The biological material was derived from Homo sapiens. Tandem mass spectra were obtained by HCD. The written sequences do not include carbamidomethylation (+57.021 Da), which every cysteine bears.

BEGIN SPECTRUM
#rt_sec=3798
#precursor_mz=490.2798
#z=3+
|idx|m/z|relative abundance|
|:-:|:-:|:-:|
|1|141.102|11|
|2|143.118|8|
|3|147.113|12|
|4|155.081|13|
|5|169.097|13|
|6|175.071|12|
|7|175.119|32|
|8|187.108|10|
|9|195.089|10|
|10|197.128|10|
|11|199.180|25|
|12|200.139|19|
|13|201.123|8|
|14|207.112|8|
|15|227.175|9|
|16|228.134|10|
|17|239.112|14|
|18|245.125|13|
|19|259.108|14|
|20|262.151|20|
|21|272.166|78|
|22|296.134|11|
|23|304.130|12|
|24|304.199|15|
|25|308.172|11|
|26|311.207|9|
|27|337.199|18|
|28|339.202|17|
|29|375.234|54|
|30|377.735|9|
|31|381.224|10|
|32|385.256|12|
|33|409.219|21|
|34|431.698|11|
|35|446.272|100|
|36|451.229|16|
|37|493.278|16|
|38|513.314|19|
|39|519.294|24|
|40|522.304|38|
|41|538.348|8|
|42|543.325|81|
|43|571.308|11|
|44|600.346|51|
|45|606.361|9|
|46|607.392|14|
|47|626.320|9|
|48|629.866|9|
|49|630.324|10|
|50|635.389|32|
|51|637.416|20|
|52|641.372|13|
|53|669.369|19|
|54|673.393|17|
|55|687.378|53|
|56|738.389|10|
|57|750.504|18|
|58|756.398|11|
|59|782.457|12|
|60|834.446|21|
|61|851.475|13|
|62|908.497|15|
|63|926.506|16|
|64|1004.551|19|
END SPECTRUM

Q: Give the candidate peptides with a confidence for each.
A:
1) ILTHGIFSGPAISR	99%

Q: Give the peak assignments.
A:
141.102 PA-CO internal
155.081 GP internal
169.097 PA internal
175.119 y1
195.089 HG internal
199.180 a2
201.123 IS internal
227.175 b2
239.112 TH internal
245.125 y2-NH3
262.151 y2
272.166 y5(2+)
296.134 THG internal
308.172 HGI internal
339.202 GPAI internal
375.234 y3
409.219 LTHG internal
446.272 y4
522.304 b5
543.325 y5
571.308 y11(2+)
600.346 y6
607.392 a6
635.389 b6
669.369 y7-H2O
687.378 y7
782.457 b7
834.446 y8
851.475 b8-H2O
908.497 b9-H2O
926.506 b9
1004.551 y10

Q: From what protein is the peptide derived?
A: Ribose-phosphate pyrophosphokinase 1 (PRPS1, P60891), residues 247 to 260; number of other genes with the same peptide: 2.

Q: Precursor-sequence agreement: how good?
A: The error is -1.5 ppm relative to the theoretical m/z of 490.2805.